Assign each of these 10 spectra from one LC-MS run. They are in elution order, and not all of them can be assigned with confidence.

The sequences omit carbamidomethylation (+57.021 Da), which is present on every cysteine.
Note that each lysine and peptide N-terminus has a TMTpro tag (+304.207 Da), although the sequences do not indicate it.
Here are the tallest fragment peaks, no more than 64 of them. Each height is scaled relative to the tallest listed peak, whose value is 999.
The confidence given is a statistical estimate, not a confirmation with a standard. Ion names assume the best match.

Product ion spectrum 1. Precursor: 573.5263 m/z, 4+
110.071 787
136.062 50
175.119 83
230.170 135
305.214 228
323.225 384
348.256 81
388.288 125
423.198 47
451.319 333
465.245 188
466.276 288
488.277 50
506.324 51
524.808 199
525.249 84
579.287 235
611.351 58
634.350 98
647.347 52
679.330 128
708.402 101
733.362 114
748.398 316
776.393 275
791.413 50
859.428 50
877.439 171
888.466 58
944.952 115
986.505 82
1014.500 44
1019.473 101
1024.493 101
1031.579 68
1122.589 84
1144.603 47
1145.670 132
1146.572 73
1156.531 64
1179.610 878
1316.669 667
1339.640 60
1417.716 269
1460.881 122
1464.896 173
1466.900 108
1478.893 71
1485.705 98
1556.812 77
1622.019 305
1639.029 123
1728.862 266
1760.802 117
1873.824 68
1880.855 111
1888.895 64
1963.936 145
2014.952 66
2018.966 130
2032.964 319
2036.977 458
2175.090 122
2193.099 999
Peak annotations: H immonium 110.071, cleaved tag 305.214, y1 451.319, b1 465.245, y2 611.351, b3-H3PO4 647.347, y3 708.402, b4-H3PO4 776.393, b5-H3PO4 877.439, b6-H3PO4 1014.500, y6 1122.589, y7 1179.610, y8 1316.669, y9 1417.716, b10-H3PO4 1485.705, y12-H3PO4 1728.862
Rank 1: CLS(ph)ETHGEREPCK (confidence 0.95)
Molecular formula: C79[13C]14H154N23[15N]4O33PS2; Calculated monoisotopic mass: 2290.0732 Da; Precursor error: +1.2 ppm; From protein: Chromobox 4 (Cbx4, A0A8I6ACN6)

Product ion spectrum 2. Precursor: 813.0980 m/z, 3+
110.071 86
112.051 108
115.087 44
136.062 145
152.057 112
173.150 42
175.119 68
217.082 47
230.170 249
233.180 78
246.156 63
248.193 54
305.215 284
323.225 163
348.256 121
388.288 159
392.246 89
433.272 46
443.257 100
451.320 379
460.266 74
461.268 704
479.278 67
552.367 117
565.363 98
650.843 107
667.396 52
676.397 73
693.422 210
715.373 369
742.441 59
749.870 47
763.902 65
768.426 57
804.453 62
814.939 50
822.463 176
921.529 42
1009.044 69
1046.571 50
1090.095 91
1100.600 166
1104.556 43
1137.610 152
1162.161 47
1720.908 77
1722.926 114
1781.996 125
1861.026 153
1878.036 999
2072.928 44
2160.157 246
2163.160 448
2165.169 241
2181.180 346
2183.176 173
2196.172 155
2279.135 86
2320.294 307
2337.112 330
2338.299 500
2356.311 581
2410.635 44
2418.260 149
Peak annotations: cleaved tag 305.215, b1 392.246, y1 451.320, y5²⁺ 461.268, y2 565.363, b6²⁺ 650.843, y3-NH3 676.397, y3 693.422, internal PPKD 742.441, b8-H2O²⁺ 749.870, y4-H2O 804.453, y4 822.463, y5 921.529, y7 1137.610, y10 1781.996, y11-H2O 1861.026
Rank 1: SS(ph)PPKDSEVEQNK (confidence 0.98)
Molecular formula: C83[13C]21H173N20[15N]6O37P; Calculated monoisotopic mass: 2436.2719 Da; Precursor error: +0.1 ppm; From protein: Dystrobrevin, alpha (Dtna, A0A8I6AQU5)

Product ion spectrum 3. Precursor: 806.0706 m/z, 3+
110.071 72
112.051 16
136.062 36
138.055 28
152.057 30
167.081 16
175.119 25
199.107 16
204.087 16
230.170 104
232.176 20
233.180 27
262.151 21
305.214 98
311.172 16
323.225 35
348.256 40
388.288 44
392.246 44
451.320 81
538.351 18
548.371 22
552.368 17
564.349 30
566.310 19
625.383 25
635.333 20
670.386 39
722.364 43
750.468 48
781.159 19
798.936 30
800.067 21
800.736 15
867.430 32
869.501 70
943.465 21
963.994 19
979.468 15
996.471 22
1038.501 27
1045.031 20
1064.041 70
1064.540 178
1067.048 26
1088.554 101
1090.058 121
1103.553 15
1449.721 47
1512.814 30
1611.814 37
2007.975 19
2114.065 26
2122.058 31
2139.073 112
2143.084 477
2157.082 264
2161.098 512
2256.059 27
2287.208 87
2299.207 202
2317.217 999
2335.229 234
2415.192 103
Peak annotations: cleaved tag 305.214, b1 392.246, y1 451.320, y2 538.351, b3 566.310, y3 625.383, b4-H2O 635.333, y9²⁺ 670.386, b5-H3PO4 722.364, y11²⁺ 798.936, precursor-H2O³⁺ 800.067, y5 869.501, y15-H3PO4²⁺ 963.994, b7-H3PO4 979.468, b11-H3PO4 1449.721
Rank 1: SSSSS(ph)QESLNRPFSSK (confidence 0.45); else SSSS(ph)SQESLNRPFSSK (confidence 0.40)
The doubt is over which residue is modified.
From protein: CLIP-associating protein 2 (Clasp2, Q99JD4)

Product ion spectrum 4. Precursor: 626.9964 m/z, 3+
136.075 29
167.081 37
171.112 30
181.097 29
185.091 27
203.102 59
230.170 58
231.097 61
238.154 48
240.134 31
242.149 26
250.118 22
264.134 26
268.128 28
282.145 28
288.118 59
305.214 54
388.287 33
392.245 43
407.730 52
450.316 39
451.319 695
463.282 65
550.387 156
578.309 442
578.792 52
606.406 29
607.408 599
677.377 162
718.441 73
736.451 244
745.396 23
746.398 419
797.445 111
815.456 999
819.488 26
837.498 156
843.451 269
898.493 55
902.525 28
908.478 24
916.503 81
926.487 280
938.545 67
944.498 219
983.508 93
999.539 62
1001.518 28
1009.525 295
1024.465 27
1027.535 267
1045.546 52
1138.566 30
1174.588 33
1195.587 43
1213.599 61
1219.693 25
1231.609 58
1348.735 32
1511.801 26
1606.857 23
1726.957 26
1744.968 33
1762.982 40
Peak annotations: internal TT-H2O 185.091, internal TT 203.102, internal TE 231.097, internal TEG 288.118, cleaved tag 305.214, b1 392.245, y1 451.319, b2 463.282, y2 550.387, b3 578.309, y3 607.408, b4 677.377, y4-H2O 718.441, y4 736.451, b5-H3PO4 746.398, y5-H2O 819.488, y5 837.498, b6-H3PO4 843.451, y6 938.545, b7-H3PO4 944.498, b7-H2O 1024.465, b8-H3PO4 1045.546, b9-H3PO4 1174.588, b10-H3PO4 1231.609
Rank 1: SADVS(ph)PTTEGVK (confidence 0.99)
Molecular formula: C65[13C]14H134N15[15N]4O30P; Calculated monoisotopic mass: 1877.9633 Da; Precursor error: +2.2 ppm; From protein: Tripartite motif-containing protein 2 (Trim2, D3ZQG6)

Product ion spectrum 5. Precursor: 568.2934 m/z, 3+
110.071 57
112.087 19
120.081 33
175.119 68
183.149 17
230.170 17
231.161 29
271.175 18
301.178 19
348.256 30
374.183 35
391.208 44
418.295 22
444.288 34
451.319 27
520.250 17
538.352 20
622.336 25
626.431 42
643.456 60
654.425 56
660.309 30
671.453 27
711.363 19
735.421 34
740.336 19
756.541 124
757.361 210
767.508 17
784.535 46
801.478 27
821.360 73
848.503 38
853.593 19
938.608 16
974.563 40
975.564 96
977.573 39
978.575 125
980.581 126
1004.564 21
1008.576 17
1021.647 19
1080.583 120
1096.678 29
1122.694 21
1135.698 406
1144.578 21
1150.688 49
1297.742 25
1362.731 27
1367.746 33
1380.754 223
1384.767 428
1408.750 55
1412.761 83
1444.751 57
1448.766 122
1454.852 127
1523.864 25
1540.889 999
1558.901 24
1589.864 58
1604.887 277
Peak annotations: R-NH3 immonium 112.087, F immonium 120.081, y1 175.119, b1²⁺ 231.161, b2-NH3²⁺ 271.175, y3-H3PO4 391.208, y4-H3PO4 520.250, a3 643.456, b3-NH3 654.425, b3 671.453, a4 756.541, b4-NH3 767.508, b4 784.535, y7-H3PO4 821.360, b6 938.608, b7-CH4SO 1021.647, y10-H3PO4 1144.578, b8-CH4SO 1150.688
Rank 1: RPIIPGM(ox)EFS(ph)R (confidence 0.90)
Molecular formula: C66[13C]7H121N18[15N]2O22PS; Calculated monoisotopic mass: 1701.8598 Da; Precursor error: -0.8 ppm; From protein: Sphingosine 1-phosphate receptor 1 (S1pr1, P48303)

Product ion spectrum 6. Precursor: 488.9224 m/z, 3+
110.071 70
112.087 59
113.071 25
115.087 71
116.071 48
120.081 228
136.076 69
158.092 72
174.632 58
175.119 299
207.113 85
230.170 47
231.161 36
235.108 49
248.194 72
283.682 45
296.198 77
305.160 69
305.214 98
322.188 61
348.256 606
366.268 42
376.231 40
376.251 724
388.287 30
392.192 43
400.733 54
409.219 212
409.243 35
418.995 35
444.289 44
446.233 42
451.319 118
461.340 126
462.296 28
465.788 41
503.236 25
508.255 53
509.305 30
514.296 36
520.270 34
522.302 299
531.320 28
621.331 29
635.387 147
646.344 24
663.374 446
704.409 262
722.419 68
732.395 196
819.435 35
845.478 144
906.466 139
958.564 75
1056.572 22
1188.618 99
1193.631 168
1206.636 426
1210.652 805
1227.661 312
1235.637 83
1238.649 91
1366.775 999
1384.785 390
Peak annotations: R-NH3 immonium 112.087, F immonium 120.081, y1-NH3 158.092, y1 175.119, b1²⁺ 231.161, y2-NH3 305.160, cleaved tag 305.214, y2 322.188, y3-NH3 392.192, y3 409.219, y4 522.302, b2-NH3 531.320, y5 635.387, b3-NH3 646.344, b3 663.374, y6-H3PO4 704.409, b4-H3PO4 732.395, y7-H3PO4 819.435, b5-H3PO4 845.478, y8-H3PO4 906.466, b6-H3PO4 958.564
Rank 1: RSDS(ph)LLSFR (confidence 0.99)
Molecular formula: C54[13C]7H103N16[15N]2O21P; Calculated monoisotopic mass: 1463.7458 Da; Precursor error: -0.3 ppm; From protein: Cdc42 effector protein 1 (Cdc42ep1, A1A5P0)

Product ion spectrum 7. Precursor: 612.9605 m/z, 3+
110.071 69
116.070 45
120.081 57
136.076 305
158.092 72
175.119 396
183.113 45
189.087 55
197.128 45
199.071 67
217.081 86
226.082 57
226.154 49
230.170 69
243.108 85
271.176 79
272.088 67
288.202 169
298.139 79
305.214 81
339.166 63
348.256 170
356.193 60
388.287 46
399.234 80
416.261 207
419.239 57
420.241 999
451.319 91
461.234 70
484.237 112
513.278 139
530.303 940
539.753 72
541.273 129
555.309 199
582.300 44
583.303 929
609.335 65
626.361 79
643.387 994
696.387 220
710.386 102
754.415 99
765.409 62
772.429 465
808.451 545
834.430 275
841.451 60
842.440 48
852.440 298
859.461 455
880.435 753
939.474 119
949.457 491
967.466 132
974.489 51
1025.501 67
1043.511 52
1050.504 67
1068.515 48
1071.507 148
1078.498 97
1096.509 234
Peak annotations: Y immonium 136.076, y1-NH3 158.092, y1 175.119, internal SE-CO 189.087, internal SE-H2O 199.071, internal SE 217.081, internal NQ 243.108, y2-NH3 271.176, y2 288.202, cleaved tag 305.214, internal LNQ 356.193, y3-NH3 399.234, y3 416.261, b1 420.241, y4-NH3 513.278, y4 530.303, a2 555.309, b2 583.303, y5-NH3 626.361, y5 643.387, b3 696.387, y6-H2O 754.415, b4-H3PO4 765.409, y6 772.429, y7-H2O 841.451, y7-NH3 842.440, y7 859.461, b5-H3PO4 880.435, b6-H3PO4 967.466, y8 974.489, y9-H3PO4 1043.511, b7-H3PO4 1096.509
Rank 1: DYLS(ph)DSELNQLR (confidence 0.99)
Molecular formula: C69[13C]7H123N18[15N]2O30P; Calculated monoisotopic mass: 1835.8627 Da; Precursor error: -1.7 ppm; From protein: Protein bassoon (Bsn, O88778)

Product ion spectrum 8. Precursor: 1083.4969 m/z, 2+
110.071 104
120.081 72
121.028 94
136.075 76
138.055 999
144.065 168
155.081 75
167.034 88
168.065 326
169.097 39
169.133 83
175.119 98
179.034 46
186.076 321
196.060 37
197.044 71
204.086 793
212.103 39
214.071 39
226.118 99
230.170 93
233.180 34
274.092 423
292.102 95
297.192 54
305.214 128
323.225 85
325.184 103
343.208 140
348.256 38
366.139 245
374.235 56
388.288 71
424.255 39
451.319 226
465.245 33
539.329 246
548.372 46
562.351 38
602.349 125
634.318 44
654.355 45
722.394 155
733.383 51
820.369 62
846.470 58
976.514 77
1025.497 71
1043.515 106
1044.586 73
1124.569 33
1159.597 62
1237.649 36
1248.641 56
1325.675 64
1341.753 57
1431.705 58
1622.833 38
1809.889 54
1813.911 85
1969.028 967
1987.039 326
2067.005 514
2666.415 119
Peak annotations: y1 175.119, cleaved tag 305.214, y3 343.208, y5 539.329, b3-H3PO4 634.318, y8-H3PO4 722.394, b4-H3PO4 733.383, y8 820.369, b5-H3PO4 846.470, y12-H3PO4 1124.569, y13-H3PO4 1237.649, b9-H3PO4 1248.641
Rank 1: S(ph)MEVLSVTDGGS(ph)PVPAR (confidence 0.85)
Molecular formula: C79[13C]7H147N21[15N]2O35P2S; Calculated monoisotopic mass: 2164.9801 Da; Precursor error: -0.4 ppm; From protein: Serine/threonine-protein kinase BRSK2 (Brsk2, D3ZML2)

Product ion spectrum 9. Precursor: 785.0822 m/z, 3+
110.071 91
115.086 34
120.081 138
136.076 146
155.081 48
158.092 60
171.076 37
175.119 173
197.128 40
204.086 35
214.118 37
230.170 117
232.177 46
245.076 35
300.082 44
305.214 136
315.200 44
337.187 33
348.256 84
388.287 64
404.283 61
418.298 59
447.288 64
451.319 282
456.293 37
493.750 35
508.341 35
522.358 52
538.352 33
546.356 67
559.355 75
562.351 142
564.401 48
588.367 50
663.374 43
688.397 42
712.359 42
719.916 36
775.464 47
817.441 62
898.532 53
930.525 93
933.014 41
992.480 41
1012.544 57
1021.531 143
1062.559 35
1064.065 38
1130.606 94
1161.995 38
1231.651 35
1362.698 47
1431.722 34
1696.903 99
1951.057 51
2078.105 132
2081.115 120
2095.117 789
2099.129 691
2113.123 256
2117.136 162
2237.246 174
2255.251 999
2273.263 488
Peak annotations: y1-NH3 158.092, y1 175.119, cleaved tag 305.214, b3-H3PO4²⁺ 447.288, y5 559.355, b7-H3PO4²⁺ 663.374, y6 688.397, b7²⁺ 712.359, b8-H3PO4²⁺ 719.916, y7 817.441, y8 930.525, y10 1130.606, y11 1231.651, y12 1362.698, y13-H3PO4 1431.722, b10-H3PO4 1696.903
Rank 1: SKS(ph)MTAELEELASIR (confidence 0.70); else S(ph)KSMTAELEELASIR (confidence 0.20)
The doubt is over which residue is modified.

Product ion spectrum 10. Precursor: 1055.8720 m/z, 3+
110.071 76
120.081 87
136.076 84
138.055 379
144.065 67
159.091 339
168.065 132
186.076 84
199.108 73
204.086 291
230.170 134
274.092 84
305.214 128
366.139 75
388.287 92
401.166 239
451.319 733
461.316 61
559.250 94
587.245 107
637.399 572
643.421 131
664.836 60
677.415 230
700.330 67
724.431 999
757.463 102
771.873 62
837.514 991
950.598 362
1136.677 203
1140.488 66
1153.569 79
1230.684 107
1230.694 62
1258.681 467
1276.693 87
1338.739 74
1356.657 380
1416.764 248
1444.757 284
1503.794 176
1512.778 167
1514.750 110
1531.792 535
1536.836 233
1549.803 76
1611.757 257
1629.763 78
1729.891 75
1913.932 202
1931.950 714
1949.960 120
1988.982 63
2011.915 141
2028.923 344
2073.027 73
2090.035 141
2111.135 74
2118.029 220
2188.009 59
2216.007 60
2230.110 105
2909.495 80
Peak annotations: W immonium 159.091, internal PT 199.108, cleaved tag 305.214, internal PTSD 401.166, y1 451.319, b1 461.316, internal PTSDW 587.245, y2 637.399, b3-H2O 643.421, internal PTSDWI 700.330, y3 724.431, b4-H2O 757.463, b11²⁺ 771.873, y4 837.514, y5 950.598, y6 1136.677, b8-H2O 1153.569, b10-H3PO4 1258.681, y8 1338.739, b10 1356.657, b11-H3PO4 1444.757, b12-H3PO4 1531.792, y10 1536.836, b12-H2O 1611.757, b12 1629.763, b14-H3PO4 1729.891, b16-H3PO4 1931.950, b16-H2O 2011.915, b17-H3PO4 2118.029, a17 2188.009, b17 2216.007
Rank 1: RLSNAS(ph)ASGQWSPTSDWILSWK (confidence 0.50); else RLSNASAS(ph)GQWSPTSDWILSWK (confidence 0.25); else RLS(ph)NASASGQWSPTSDWILSWK (confidence 0.25)
The doubt is over which residue is modified.
From protein: HID1 domain containing (Hid1, D4A0C3)

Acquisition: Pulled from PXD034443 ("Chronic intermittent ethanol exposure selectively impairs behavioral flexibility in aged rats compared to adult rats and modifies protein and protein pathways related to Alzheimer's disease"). The sample under study is from Rattus norvegicus. Sample details: material: hippocampus; time: aged (70 weeks old at start); extract: phosphopeptide enrichment; tmt mix: ethanol gavage and water gavage rats; fraction: 4. Proteins were cut into peptides with trypsin. MS used: Q Exactive HF.